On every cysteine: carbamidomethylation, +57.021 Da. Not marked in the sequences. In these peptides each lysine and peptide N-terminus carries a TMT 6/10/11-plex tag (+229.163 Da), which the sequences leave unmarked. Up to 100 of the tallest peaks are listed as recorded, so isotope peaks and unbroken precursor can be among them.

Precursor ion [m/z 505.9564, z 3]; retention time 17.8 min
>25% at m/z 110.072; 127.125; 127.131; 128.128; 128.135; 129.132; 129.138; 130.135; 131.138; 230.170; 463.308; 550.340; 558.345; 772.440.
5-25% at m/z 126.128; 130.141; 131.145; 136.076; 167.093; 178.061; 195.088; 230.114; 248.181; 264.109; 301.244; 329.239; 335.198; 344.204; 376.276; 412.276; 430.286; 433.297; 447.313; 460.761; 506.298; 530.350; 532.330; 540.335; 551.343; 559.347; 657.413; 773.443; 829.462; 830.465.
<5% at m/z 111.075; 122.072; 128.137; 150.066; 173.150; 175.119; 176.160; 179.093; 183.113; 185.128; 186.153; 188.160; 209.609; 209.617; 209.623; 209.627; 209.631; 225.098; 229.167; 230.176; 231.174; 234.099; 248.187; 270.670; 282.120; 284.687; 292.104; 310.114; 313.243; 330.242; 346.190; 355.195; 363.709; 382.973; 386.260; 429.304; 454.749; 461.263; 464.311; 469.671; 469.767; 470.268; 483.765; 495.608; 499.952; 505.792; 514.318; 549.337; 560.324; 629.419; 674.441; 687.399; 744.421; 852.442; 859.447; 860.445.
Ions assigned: 376.276 = y1 +K | 463.308 = y2 +S | 550.340 = y3 +S | 687.399 = y4 +H | 344.204 = y4++ | 744.421 = y5 +G | 859.447 = y6 +D | 329.239 = b1 +V | 430.286 = b2 +T | 558.345 = b3 +Q | 657.413 = b4 +V | 772.440 = b5 +D | 829.462 = b6 +G | 483.765 = b7++ +H | 532.330 = y3-H2O | 335.198 = y4-H2O++ | 363.709 = y5-H2O++ | 412.276 = b2-H2O | 540.335 = b3-H2O | 301.244 = a1 | 530.350 = a3 | 629.419 = a4 | 499.952 = prec-H2O+++ | 167.093 = internal GH-CO | 195.088 = internal GH | 225.098 = internal HS | 230.114 = internal TQ | 264.109 = internal GHS-H2O | 282.120 = internal GHS | 310.114 = internal DGH | 110.072 = imm(H) | 230.170 = cleaved tag | 126.128 = reporter ion | 127.125 = reporter ion | 127.131 = reporter ion | 128.128 = reporter ion | 128.135 = reporter ion | 128.137 = reporter ion | 129.132 = reporter ion | 129.138 = reporter ion | 130.135 = reporter ion | 130.141 = reporter ion | 131.138 = reporter ion | 131.145 = reporter ion | 111.075 = imm(H) iso1 | 231.174 = cleaved tag iso1 | 330.242 = b1 iso1 | 464.311 = y2 iso1 | 551.343 = y3 iso1 | 559.347 = b3 iso1 | 773.443 = b5 iso1 | 830.465 = b6 iso1 | 860.445 = y6 iso1
Top hit: VTQVDGHSSK [0.99]
Mods: only the fixed ones | Precursor error: +1.0 ppm | Bonds covered: 9 of 9 | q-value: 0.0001 | Protein: Eukaryotic translation elongation factor 1 epsilon-1 (EEF1E1, O43324) | Position in protein: 79-88 | Organism: Homo sapiens | Observed mass: 1514.847 Da | Order not shown by the fragments: none

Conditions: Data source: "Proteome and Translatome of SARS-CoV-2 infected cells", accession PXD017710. Organism: Homo sapiens. The sample: run type: fraction series; material: cells; fraction: 8. Proteolysis was carried out with trypsin. Data were collected with HCD fragmentation on Q Exactive HF.